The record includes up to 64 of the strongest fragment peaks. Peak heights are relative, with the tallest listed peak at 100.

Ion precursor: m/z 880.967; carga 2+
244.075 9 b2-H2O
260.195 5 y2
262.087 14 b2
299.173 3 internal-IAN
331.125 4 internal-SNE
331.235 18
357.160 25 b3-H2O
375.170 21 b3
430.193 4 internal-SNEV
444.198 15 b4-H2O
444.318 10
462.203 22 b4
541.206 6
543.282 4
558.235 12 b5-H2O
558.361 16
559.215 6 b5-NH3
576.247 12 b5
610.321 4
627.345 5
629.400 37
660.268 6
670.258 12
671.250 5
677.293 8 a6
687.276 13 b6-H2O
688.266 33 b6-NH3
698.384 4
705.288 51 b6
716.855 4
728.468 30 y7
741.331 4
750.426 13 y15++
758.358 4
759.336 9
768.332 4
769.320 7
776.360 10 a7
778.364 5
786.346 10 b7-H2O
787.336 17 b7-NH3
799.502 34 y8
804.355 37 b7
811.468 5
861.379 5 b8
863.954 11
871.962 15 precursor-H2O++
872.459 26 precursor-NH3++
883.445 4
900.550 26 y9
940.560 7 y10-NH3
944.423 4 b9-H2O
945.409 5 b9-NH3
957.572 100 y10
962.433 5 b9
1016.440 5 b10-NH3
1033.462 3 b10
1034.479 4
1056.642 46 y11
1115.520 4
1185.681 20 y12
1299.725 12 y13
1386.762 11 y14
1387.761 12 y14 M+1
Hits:
1. C[Propionamide]SLSNEVGTAIANIGLK [75%]
2. other [25%]

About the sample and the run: The sample under study is from Adineta vaga. The sample: material: whole animal soluble protein extract. Digest: trypsin. Spectra were acquired on timsTOF Pro.